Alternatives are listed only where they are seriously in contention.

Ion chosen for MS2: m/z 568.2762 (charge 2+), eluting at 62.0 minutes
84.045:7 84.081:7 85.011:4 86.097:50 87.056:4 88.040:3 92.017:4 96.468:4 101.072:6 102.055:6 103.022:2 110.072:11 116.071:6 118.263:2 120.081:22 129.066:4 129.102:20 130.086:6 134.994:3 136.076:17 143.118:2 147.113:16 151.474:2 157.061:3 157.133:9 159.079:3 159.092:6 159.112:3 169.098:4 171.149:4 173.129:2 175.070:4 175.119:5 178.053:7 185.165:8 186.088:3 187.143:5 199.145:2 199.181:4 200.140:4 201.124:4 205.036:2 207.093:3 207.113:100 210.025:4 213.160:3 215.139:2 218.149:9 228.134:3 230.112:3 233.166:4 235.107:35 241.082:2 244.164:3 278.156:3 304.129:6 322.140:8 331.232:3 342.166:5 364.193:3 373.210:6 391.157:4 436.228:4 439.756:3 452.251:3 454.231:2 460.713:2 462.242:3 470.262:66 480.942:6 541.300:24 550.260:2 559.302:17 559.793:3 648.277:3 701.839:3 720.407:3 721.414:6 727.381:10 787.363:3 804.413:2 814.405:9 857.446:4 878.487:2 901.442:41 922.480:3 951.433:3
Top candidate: SFSSWAPPEK
Confidence in the match: 0.99
Other contenders: none found
Molecular formula: C53H74N12O16 | Mass error: +2.9 ppm | Backbone bonds with an ion: 7 of 9 | Protein: Uncharacterized protein (WBGene00102280, A0A2A6CGN5) | Measured neutral mass: 1134.538 Da
Assigned peaks:
- imm(E-H2O), 84.045
- imm(K-NH3), 84.081
- imm(E), 102.055
- imm(F), 120.081
- y1-H2O, 129.102
- y1-NH3, 130.086
- y1, 147.113
- SS-H2O internal, 157.061
- imm(W), 159.092
- AP internal, 169.098
- SS internal, 175.070
- a2, 207.113
- b2, 235.107
- b3-H2O, 304.129
- b3, 322.140
- y6^2+, 364.193
- y3, 373.210
- b4-H2O, 391.157
- y4-H2O, 452.251
- y4, 470.262
- y5, 541.300
- b6-H2O, 648.277
- y6, 727.381
- y7, 814.405
- y8, 901.442

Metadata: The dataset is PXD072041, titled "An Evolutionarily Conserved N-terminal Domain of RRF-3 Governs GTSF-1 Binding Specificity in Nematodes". Species in the dataset: Caenorhabditis briggsae and Pristionchus pacificus. Recorded for this sample: material: whole animals (gravid adults); genotype: wild type; treatment: IgG control (rabbit IgG); time: adult; extract: immunoprecipitation. The sample was digested using trypsin. Data were collected with HCD fragmentation on Q Exactive Plus.